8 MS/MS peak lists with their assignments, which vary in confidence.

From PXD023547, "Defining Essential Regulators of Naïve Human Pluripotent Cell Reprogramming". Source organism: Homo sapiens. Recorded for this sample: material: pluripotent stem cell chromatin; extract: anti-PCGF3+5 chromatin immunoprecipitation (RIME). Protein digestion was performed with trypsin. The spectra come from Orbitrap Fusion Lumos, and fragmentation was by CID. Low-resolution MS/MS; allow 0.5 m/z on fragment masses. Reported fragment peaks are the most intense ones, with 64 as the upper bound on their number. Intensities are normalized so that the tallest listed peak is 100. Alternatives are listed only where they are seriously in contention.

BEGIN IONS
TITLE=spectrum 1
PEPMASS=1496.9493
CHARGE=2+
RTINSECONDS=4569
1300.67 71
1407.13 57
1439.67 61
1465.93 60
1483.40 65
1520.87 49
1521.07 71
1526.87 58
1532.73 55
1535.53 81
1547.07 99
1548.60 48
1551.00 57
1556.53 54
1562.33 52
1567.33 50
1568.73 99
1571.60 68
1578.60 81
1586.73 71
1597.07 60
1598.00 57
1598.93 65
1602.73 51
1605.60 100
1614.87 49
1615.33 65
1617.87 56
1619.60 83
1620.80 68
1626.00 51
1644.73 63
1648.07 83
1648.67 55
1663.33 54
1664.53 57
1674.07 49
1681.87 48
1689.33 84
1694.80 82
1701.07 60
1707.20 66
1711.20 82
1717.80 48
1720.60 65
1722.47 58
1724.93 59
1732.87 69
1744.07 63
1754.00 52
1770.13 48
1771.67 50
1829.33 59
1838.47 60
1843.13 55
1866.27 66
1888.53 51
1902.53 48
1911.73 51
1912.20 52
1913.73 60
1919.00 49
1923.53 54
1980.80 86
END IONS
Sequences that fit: no confident match

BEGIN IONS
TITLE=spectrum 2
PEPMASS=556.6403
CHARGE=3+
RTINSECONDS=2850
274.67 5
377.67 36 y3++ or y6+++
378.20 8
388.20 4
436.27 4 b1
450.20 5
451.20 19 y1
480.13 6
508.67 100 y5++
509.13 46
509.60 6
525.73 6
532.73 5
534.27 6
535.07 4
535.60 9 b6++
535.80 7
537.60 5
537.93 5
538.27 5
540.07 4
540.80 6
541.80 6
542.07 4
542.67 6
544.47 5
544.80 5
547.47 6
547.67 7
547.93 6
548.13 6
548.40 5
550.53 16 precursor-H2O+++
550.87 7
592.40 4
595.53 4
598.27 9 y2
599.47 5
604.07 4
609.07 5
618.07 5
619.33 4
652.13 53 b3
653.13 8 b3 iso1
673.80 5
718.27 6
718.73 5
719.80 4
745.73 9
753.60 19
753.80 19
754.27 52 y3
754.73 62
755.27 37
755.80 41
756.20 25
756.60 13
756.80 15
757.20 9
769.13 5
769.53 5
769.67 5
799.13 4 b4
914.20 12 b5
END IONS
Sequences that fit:
- (+304.21)-MTDFDRFK(+304.21) [75%]
- other [25%]

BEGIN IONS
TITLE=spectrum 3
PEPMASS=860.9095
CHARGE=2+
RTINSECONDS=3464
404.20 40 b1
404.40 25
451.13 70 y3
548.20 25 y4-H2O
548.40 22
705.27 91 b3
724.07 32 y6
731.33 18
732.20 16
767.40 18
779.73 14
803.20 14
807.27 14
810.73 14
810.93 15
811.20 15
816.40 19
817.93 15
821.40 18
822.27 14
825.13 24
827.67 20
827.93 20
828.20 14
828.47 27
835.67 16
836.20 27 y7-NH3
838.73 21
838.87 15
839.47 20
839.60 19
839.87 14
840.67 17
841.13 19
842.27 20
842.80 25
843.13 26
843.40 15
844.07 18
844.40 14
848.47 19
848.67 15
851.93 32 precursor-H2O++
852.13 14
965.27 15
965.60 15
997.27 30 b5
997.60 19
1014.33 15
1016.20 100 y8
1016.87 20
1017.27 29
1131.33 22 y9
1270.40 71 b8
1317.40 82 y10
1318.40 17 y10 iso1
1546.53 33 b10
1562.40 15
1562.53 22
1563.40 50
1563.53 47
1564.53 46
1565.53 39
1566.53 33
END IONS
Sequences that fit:
- (+304.21)-VWDYETGDFER [65%]
- other [35%]

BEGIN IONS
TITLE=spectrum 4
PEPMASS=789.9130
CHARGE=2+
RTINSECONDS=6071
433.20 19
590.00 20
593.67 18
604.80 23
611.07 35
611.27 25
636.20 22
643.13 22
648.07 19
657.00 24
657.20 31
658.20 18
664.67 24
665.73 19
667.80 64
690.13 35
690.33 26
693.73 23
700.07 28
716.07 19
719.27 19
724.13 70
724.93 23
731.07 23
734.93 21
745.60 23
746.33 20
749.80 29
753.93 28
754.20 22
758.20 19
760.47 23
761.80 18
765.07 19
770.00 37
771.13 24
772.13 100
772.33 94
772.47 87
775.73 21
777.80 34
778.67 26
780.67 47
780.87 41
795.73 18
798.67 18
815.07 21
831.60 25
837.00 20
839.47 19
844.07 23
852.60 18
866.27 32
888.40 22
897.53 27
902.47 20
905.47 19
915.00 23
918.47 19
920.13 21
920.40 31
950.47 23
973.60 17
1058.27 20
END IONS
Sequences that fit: unknown

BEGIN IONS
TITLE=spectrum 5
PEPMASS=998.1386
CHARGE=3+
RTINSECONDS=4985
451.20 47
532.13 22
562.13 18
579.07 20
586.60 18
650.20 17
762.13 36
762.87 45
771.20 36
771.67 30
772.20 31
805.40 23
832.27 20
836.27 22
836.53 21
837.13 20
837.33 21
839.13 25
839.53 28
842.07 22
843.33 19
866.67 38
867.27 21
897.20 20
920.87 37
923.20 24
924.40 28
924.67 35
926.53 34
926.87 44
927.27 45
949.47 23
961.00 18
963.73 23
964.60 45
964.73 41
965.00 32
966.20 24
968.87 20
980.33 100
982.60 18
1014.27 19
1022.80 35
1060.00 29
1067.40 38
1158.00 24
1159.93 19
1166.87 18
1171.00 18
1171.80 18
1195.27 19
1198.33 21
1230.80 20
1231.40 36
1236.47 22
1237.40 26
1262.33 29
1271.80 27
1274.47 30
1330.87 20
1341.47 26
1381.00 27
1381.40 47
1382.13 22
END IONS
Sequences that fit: none found

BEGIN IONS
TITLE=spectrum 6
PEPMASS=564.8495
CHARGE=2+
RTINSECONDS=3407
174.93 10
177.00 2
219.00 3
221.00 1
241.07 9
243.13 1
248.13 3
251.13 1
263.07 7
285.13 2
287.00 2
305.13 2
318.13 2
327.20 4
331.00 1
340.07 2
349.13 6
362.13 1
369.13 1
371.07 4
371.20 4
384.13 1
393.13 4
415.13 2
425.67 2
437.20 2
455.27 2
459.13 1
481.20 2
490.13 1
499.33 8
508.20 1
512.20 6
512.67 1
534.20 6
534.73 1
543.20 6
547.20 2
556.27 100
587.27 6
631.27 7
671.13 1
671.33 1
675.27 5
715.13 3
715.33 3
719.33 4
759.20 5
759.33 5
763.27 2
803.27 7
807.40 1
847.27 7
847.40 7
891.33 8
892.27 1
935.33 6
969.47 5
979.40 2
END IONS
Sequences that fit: unknown

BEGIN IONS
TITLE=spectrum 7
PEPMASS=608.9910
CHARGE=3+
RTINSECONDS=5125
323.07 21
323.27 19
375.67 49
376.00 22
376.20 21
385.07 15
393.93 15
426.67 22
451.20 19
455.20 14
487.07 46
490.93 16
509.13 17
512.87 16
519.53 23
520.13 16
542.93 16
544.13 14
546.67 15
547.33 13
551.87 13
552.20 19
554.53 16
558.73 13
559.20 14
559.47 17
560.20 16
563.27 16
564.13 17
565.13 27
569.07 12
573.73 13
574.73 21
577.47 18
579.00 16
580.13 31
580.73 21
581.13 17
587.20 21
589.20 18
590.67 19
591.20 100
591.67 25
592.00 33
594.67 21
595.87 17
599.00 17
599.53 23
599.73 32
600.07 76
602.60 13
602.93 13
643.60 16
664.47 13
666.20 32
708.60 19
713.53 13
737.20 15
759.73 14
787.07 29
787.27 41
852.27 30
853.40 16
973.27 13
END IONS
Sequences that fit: no confident match

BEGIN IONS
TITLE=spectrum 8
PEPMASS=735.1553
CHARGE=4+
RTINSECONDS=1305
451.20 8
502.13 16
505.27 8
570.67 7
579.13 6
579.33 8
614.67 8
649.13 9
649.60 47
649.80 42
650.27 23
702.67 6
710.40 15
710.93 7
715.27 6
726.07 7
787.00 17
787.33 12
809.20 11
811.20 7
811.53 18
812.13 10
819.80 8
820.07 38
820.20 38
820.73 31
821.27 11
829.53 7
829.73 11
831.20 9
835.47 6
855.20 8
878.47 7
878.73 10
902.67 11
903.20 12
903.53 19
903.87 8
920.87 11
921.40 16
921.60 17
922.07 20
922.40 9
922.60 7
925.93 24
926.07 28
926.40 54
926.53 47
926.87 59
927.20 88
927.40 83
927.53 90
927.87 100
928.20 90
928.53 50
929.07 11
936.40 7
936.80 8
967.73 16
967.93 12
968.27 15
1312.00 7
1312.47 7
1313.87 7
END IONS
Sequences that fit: none found